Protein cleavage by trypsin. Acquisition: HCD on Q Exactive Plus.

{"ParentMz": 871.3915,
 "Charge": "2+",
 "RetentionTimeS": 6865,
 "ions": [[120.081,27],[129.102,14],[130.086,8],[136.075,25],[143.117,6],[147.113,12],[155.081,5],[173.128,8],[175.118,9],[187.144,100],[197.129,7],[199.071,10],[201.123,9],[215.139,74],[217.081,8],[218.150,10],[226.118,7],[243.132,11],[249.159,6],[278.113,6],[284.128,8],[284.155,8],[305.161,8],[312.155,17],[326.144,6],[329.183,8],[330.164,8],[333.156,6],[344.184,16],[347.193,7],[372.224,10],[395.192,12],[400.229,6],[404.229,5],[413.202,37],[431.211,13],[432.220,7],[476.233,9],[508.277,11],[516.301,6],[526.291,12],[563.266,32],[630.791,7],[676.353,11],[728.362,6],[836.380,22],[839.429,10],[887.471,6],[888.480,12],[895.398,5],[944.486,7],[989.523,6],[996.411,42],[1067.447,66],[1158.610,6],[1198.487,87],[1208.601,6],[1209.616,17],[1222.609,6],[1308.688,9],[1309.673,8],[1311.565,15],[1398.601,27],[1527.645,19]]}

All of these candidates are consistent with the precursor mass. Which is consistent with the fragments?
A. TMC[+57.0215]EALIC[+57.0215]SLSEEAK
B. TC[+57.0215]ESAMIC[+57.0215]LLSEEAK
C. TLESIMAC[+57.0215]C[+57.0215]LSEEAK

It is C, TLESIMAC[+57.0215]C[+57.0215]LSEEAK. Match counts for b and y ions: 6 for A, 6 for B and 16 for C.

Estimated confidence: confident
Assignments: {"187.14": "a2", "1198.49": "y10", "215.14": "b2", "1067.45": "y9", "996.41": "y8", "413.20": "b4-H2O", "563.27": "y5", "1398.60": "y12", "836.38": "y7", "1527.65": "y13", "344.18": "b3", "1311.57": "y11", "129.10": "y1-H2O", "431.21": "b4", "526.29": "b5-H2O", "147.11": "y1", "243.13": "int(LE)", "676.35": "y6", "218.15": "y2", "199.07": "int(ES-H2O)", "201.12": "y2-NH3", "476.23": "y4", "217.08": "int(ES)", "330.16": "y3-NH3", "329.18": "y3-H2O", "130.09": "y1-NH3", "347.19": "y3", "197.13": "b2-H2O", "728.36": "b7-H2O"}